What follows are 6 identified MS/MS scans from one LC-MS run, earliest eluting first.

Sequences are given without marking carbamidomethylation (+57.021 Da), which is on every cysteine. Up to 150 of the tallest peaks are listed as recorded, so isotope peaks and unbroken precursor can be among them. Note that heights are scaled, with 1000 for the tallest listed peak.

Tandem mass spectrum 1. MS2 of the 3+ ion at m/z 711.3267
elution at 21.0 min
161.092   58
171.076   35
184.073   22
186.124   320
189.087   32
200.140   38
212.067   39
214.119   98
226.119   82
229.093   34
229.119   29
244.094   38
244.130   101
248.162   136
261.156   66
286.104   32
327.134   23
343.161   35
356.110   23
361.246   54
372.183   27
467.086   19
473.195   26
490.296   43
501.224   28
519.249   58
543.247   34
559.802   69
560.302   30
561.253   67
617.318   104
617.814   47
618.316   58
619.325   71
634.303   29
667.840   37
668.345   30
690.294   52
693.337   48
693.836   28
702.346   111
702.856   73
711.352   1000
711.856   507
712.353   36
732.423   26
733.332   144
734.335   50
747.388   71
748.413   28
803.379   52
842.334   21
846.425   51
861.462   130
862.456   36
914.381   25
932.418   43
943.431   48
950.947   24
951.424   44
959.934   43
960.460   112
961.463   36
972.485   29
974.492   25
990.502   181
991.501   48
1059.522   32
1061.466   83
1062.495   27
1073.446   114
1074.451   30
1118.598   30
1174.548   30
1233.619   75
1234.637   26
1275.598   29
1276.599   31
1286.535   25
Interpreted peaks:
y2 +NK	261.156
y4 +EE	519.249
y6 +DV	733.332
y7 +I	846.425
y8 +N	960.460
y9 +V	1059.522
y16++	959.934
b2 +NV	214.119
b3 +E	343.161
b9	1073.446
b11 +VN	1286.535
y2-NH3	244.130
y3-H2O	372.183
y4-H2O	501.224
y8-NH3	943.431
y16-NH3++	951.424
a2	186.124
internal-DNKD	473.195
y6 isotope	734.335
y8 isotope	961.463
b9 isotope	1074.451
Top candidate: NVEDNKDEEVNIDVEENK
Confidence: probable
Precursor mass error: +1.4 ppm
Residues whose order the peaks leave open: N1-V2, D4-E9, D13-V14, N17-K18
Likely interfering peptide: STDKEEIEELTK, 2+, precursor 711.35. Ions: b2 189.087, y2 248.162, y3 361.246, b5 561.253, y5 619.325, b6 690.294, b7 803.379, y7 861.462, b8 932.418, y8 990.502, b9 1061.466, y9 1118.598, b10 1174.548, y10 1233.619, b11 1275.598

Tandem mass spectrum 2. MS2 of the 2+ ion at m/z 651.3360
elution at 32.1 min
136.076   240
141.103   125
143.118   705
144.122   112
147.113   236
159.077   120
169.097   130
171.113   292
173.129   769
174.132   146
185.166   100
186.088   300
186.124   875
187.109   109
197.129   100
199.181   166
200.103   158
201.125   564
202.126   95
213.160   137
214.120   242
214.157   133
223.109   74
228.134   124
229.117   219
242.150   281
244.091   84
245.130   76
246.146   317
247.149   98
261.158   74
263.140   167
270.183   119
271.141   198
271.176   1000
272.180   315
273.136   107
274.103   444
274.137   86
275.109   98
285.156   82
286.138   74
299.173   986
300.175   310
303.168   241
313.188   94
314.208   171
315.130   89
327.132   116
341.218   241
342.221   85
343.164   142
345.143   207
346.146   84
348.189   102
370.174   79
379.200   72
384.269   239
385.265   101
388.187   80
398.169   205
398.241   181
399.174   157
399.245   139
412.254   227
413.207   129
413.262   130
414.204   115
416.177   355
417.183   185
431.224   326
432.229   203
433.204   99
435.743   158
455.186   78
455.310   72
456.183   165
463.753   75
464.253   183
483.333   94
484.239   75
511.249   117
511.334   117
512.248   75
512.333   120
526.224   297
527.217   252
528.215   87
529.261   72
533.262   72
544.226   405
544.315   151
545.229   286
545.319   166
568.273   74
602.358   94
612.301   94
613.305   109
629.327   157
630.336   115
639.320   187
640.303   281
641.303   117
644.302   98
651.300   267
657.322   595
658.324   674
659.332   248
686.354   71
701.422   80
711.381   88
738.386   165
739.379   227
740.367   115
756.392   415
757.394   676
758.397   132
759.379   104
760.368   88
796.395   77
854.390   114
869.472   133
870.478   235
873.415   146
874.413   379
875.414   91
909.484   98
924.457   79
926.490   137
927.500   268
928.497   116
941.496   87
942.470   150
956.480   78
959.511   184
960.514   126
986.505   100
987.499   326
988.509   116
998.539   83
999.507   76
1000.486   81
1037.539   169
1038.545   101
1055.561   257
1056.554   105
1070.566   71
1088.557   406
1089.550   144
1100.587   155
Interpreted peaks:
y1 +K	147.113
y5	602.358
y6 +V	701.422
y8 +EE	959.511
y9 +E	1088.557
b2 +NV	214.120
b3 +E	343.164
y8-H2O	941.496
y8-NH3	942.470
b4-NH3	455.186
a2	186.124
y8 isotope	960.514
Top candidate: NVEEEVDNILK
Confidence: probable
Precursor mass error: +4.9 ppm
Residues whose order the peaks leave open: N1-V2, D7-L10

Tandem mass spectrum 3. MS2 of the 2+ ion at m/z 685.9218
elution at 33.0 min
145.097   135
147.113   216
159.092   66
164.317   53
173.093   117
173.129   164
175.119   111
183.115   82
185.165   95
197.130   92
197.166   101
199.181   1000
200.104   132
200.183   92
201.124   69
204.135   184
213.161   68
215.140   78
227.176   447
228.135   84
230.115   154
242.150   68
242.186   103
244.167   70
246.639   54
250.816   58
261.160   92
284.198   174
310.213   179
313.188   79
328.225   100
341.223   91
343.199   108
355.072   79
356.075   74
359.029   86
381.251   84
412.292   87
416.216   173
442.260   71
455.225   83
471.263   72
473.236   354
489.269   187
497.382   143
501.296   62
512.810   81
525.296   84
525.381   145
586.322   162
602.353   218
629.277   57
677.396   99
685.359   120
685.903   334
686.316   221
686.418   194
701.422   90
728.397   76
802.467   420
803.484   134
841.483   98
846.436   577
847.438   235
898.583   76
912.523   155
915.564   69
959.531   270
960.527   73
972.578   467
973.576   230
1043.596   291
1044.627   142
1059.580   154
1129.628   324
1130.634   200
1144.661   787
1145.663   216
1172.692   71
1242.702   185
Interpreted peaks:
y1 +K	147.113
y4 +QVD	489.269
y5 +I	602.353
y6 +V	701.422
y7 +T	802.467
y9 +GI	972.578
y11 +TA	1144.661
b2 +II	227.176
b3 +T	328.225
y3-H2O	343.199
y4-H2O	471.263
b3-H2O	310.213
b4-H2O	381.251
a2	199.181
internal-TA-CO	145.097
internal-TA	173.093
internal-TV-CO	173.129
internal-TV-H2O	183.115
internal-VI-CO	185.165
internal-IT-H2O	197.130
internal-TV	201.124
internal-VI	213.161
internal-IT	215.140
internal-QV	228.135
internal-TAG	230.115
internal-IQ	242.150
a2 isotope	200.183
y9 isotope	973.576
y11 isotope	1145.663
Top candidate: IITAGITVIQVDK
Confidence: confident
Precursor mass error: +8.0 ppm
Residues whose order the peaks leave open: G5-I6, Q10-D12

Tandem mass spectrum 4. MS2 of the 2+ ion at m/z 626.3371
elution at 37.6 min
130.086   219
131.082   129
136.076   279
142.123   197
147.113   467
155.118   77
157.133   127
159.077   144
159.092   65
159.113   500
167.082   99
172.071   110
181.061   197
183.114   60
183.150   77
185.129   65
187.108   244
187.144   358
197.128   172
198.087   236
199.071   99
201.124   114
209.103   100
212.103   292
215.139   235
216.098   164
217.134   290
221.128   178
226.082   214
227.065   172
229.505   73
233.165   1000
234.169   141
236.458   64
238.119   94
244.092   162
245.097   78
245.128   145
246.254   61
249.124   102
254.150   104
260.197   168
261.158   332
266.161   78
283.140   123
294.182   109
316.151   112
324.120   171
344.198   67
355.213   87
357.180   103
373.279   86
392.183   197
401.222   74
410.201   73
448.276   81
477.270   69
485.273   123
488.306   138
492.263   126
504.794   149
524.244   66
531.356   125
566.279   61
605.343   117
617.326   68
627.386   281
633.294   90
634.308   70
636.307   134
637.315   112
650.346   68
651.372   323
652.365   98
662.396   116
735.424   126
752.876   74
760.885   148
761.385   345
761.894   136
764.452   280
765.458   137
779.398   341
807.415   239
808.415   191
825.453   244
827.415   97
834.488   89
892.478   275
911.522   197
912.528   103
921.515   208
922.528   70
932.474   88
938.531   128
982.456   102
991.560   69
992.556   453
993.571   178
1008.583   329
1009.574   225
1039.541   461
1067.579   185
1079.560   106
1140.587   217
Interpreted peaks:
y1 +K	147.113
y2 +I	260.197
y3 +I	373.279
y4 +D	488.306
y5 +Y	651.372
y6 +L	764.452
y7 +F	911.522
y8 +P	1008.583
y8++	504.794
b2 +QD	244.092
y1-NH3	130.086
y8-NH3	991.560
b2-H2O	226.082
b2-NH3	227.065
b3-NH3	324.120
a2	216.098
precursor-H2O++	617.326
internal-LYD	392.183
internal-PFLYD	636.307
imm. Y	136.076
internal-PFLYD isotope	637.315
y6 isotope	765.458
y7 isotope	912.528
Top candidate: QDPFLYDIIK
Confidence: confident
Precursor mass error: +4.0 ppm
Residues whose order the peaks leave open: Q1-D2

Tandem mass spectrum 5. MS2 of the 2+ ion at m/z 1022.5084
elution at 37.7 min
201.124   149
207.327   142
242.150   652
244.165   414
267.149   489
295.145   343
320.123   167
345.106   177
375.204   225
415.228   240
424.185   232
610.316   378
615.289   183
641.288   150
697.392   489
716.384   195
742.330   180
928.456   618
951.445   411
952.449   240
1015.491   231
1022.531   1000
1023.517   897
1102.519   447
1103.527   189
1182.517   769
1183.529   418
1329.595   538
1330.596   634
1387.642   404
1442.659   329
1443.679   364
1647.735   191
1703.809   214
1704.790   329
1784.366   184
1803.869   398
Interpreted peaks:
y5	610.316
y8 +PED	951.445
y11 +GSS	1182.517
y12 +F	1329.595
y13 +L	1442.659
y16 +GGF	1703.809
b2 +IQ	242.150
b7-H2O	697.392
internal-GGFL	375.204
y8 isotope	952.449
y11 isotope	1183.529
y12 isotope	1330.596
Top candidate: IQVGGFLFGSSPEDNSYVK
Confidence: probable
Precursor mass error: +3.6 ppm
Residues whose order the peaks leave open: I1-Q2, G4-F6, G9-S11, P12-D14, N15-K19

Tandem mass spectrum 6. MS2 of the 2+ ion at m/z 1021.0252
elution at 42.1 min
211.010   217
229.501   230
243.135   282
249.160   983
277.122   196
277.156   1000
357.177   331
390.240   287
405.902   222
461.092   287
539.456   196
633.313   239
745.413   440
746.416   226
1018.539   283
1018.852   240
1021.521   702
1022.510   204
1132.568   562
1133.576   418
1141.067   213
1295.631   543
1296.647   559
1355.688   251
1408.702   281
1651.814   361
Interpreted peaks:
y6	745.413
y8 +CI	1018.539
y9 +N	1132.568
y10 +Y	1295.631
y11 +L	1408.702
y13 +EN	1651.814
b2 +IY	277.156
b3 +L	390.240
b5 +EN	633.313
b10	1296.647
a2	249.160
internal-LE	243.135
internal-LEN	357.177
y6 isotope	746.416
y9 isotope	1133.576
Top candidate: IYLENLYNCILNEEIK
Confidence: probable
Precursor mass error: +5.9 ppm
Residues whose order the peaks leave open: I1-Y2, E4-N5, C9-I10, L11-K16

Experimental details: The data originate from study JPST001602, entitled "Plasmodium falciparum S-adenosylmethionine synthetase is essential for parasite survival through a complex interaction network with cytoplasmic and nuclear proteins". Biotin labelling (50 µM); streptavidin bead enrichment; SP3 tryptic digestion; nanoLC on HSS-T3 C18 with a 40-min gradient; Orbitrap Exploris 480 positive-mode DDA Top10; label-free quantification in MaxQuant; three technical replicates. Experimental condition: organism: Plasmodium falciparum; strain: NF54; extract: streptavidin pull-down of biotinylated proteins; method: nanoLC-MS/MS Orbitrap Exploris 480 DDA positive mode. Protease used: trypsin. Fragmentation | HCD.